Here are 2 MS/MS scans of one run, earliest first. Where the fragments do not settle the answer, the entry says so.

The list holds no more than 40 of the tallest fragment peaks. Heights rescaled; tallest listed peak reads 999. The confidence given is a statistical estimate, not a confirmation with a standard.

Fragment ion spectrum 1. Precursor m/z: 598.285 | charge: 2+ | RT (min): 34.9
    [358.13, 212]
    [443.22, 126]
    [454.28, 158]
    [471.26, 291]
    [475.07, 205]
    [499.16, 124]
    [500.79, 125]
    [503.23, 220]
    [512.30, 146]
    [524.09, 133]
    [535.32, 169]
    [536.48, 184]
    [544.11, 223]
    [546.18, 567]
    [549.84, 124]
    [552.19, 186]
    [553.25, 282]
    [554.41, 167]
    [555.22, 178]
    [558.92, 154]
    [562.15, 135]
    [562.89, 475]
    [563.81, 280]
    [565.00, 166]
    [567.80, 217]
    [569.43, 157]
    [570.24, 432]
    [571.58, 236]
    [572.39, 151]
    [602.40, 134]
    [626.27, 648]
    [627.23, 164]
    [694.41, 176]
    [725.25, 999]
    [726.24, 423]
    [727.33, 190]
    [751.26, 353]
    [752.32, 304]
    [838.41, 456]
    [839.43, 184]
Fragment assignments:
  725.25 y6
  626.27 y5
  838.41 y7
  570.24 b6
  726.24 y6 M+1
  471.26 b5
  553.25 b6-NH3
  358.13 b4
  552.19 b6-H2O
  839.43 y7 M+1
  627.23 y5 M+1
  512.30 y4 or y9++
  443.22 a5
Best candidate: N[Deamidated]GGQIVNSYSR
Conf.: likely
Other possibilities: NGGQ[Deamidated]IVNSYSR [unlikely]

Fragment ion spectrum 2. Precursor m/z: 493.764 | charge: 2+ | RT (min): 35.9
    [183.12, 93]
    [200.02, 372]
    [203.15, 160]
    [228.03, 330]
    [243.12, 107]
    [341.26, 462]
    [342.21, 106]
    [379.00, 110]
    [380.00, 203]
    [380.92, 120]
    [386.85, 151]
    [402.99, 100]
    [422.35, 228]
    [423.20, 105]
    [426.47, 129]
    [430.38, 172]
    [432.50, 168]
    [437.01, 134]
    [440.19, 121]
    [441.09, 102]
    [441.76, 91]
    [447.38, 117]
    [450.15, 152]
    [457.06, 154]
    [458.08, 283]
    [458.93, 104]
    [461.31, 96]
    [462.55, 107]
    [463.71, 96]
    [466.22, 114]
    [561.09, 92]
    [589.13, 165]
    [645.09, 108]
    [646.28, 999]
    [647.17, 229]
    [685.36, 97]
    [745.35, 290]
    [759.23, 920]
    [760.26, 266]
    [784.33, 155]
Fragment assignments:
  646.28 y7
  759.23 y8
  341.26 b3
  200.02 a2
  228.03 b2
  760.26 y8 M+1
  647.17 y7 M+1
  380.00 b4-H2O or y8++
  589.13 y6
  243.12 y3-H2O
Best candidate: NLIGVNN[Deamidated]GGK
Conf.: possible
Other possibilities: NLIGVN[Deamidated]NGGK [unlikely]

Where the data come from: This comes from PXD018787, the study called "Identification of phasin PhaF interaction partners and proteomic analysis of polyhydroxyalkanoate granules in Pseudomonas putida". Source species: Pseudomonas putida KT2440. The study identifies proteins interacting with the PHA granule phasin PhaF in Pseudomonas putida KT2440 by His6-PhaF pull-down compared with no-bait controls on Ni-Sepharose. Separately, the PHA granule-associated proteome was determined using granules isolated by glycerol or sucrose gradient methods from cells grown under nitrogen-limited, PHA-accumulating conditions. Recorded for this sample: strain: KT2440; material: PHA granules; medium: M63 nitrogen-limited minimal medium with 15 mM sodium octanoate; time: 24 hours; extract: glycerol gradient granule isolation. Digestion: trypsin. The instrument in this experiment was LTQ Orbitrap Velos; ions were fragmented by CID. Fragments were measured at unit resolution, so match them within 0.5 m/z.